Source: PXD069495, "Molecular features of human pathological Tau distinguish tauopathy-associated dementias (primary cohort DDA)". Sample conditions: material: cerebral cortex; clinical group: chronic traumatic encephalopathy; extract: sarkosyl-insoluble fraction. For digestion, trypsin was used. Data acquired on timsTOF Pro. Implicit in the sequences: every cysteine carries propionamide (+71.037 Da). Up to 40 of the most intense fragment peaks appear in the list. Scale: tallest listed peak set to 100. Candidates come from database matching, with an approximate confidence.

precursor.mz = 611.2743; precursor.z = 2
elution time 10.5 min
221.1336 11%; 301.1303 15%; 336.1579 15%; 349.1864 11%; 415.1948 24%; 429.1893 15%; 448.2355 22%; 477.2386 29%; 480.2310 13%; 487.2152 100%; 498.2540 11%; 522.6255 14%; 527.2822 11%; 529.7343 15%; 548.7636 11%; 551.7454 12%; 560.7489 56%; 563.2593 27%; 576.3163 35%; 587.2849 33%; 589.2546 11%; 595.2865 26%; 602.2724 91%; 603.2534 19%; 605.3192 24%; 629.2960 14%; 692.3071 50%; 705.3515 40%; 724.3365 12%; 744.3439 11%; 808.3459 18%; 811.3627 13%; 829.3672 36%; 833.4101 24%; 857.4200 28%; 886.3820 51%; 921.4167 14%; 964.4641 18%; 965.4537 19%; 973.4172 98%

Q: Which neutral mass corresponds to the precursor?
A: 1220.534 Da, which is the difference m/z − 1.00728 multiplied by 2.

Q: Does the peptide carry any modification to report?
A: No modifications to list.

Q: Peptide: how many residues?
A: It has 10 residues.

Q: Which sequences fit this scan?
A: TFSGHEDCVR
Posterior probability: 99%
Competing matches: none in contention

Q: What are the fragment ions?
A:
- a2, 221.1336
- b3, 336.1579
- int(FSGH), 429.1893
- y3, 448.2355
- y8^2, 487.2152
- y9-18^2, 551.7454
- y9^2, 560.7489
- y4, 563.2593
- prec-18^2, 602.2724
- y5, 692.3071
- y6-18, 811.3627
- y6, 829.3672
- y7, 886.3820
- y8, 973.4172

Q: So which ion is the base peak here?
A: You are looking at y8^2 at m/z 487.2152, which corresponds to the last 8 residues (SGHEDCVR), charge 2+.

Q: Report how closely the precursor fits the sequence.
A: Theoretical m/z 611.2695; mass error +7.9 ppm.

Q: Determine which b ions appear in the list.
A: b3.

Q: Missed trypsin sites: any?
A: No missed sites.